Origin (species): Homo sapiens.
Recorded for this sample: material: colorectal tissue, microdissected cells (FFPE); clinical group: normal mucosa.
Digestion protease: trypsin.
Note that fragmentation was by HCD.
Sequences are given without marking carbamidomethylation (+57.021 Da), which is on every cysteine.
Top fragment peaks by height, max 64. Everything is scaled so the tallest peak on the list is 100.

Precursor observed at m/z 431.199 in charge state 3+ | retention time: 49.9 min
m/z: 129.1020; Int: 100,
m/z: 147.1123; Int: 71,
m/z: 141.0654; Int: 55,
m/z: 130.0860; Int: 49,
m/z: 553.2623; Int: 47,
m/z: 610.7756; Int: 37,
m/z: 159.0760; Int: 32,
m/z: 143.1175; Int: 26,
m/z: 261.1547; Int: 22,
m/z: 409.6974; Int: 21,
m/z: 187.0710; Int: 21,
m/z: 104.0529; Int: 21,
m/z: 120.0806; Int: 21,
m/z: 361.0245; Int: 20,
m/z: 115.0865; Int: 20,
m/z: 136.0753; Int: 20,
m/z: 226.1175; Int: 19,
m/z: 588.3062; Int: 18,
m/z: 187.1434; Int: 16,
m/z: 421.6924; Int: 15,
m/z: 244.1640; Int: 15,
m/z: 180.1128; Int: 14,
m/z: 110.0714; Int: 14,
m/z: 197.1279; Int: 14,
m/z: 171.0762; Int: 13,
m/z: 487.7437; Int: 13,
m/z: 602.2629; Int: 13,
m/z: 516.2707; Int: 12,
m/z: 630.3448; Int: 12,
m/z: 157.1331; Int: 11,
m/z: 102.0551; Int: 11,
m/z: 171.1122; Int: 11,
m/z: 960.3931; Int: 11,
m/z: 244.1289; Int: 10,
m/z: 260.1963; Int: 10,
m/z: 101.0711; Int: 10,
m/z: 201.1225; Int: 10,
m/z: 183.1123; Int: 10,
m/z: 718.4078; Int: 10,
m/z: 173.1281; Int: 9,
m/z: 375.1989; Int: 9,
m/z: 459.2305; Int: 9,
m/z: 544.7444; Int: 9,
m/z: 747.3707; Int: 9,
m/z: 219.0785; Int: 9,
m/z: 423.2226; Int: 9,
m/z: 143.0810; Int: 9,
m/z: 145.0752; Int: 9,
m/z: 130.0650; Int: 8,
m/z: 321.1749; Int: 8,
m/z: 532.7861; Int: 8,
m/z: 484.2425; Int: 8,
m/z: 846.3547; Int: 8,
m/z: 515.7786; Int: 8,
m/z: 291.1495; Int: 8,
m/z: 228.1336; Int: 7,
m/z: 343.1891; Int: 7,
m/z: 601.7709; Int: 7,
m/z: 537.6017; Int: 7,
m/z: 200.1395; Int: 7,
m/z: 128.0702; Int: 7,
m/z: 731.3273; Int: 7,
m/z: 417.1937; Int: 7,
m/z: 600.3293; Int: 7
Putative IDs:
- ADMERWQNNK [99%]
Chemical formula: C53H82N18O18S | Intensity explained: 46% | Bonds covered: 7 of 9 | Protein's organism: Homo sapiens | Observed mass: 1290.575 Da
Marked peaks:
m/z: 129.1020; Int: 100 y1-H2O+,
m/z: 147.1123; Int: 71 y1+,
m/z: 141.0654; Int: 55 none,
m/z: 130.0860; Int: 49 y1-NH3+,
m/z: 553.2623; Int: 47 y8++,
m/z: 610.7756; Int: 37 y9++,
m/z: 159.0760; Int: 32 a2+,
m/z: 143.1175; Int: 26 none,
m/z: 261.1547; Int: 22 y2+,
m/z: 409.6974; Int: 21 none,
m/z: 187.0710; Int: 21 b2+,
m/z: 104.0529; Int: 21 imm(M),
m/z: 120.0806; Int: 21 none,
m/z: 361.0245; Int: 20 none,
m/z: 115.0865; Int: 20 none,
m/z: 136.0753; Int: 20 none,
m/z: 226.1175; Int: 19 none,
m/z: 588.3062; Int: 18 none,
m/z: 187.1434; Int: 16 none,
m/z: 421.6924; Int: 15 none,
m/z: 244.1640; Int: 15 none,
m/z: 180.1128; Int: 14 none,
m/z: 110.0714; Int: 14 none,
m/z: 197.1279; Int: 14 none,
m/z: 171.0762; Int: 13 none,
m/z: 487.7437; Int: 13 y7++,
m/z: 602.2629; Int: 13 y9-NH3++,
m/z: 516.2707; Int: 12 none,
m/z: 630.3448; Int: 12 none,
m/z: 157.1331; Int: 11 none,
m/z: 102.0551; Int: 11 imm(E),
m/z: 171.1122; Int: 11 none,
m/z: 960.3931; Int: 11 none,
m/z: 244.1289; Int: 10 y2-NH3+,
m/z: 260.1963; Int: 10 none,
m/z: 101.0711; Int: 10 imm(Q),
m/z: 201.1225; Int: 10 none,
m/z: 183.1123; Int: 10 none,
m/z: 718.4078; Int: 10 none,
m/z: 173.1281; Int: 9 none,
m/z: 375.1989; Int: 9 y3+,
m/z: 459.2305; Int: 9 none,
m/z: 544.7444; Int: 9 y8-NH3++,
m/z: 747.3707; Int: 9 none,
m/z: 219.0785; Int: 9 none,
m/z: 423.2226; Int: 9 y6++,
m/z: 143.0810; Int: 9 none,
m/z: 145.0752; Int: 9 none,
m/z: 130.0650; Int: 8 none,
m/z: 321.1749; Int: 8 none,
m/z: 532.7861; Int: 8 none,
m/z: 484.2425; Int: 8 none,
m/z: 846.3547; Int: 8 none,
m/z: 515.7786; Int: 8 none,
m/z: 291.1495; Int: 8 none,
m/z: 228.1336; Int: 7 none,
m/z: 343.1891; Int: 7 none,
m/z: 601.7709; Int: 7 y9-H2O++,
m/z: 537.6017; Int: 7 none,
m/z: 200.1395; Int: 7 none,
m/z: 128.0702; Int: 7 none,
m/z: 731.3273; Int: 7 none,
m/z: 417.1937; Int: 7 int. MER,
m/z: 600.3293; Int: 7 none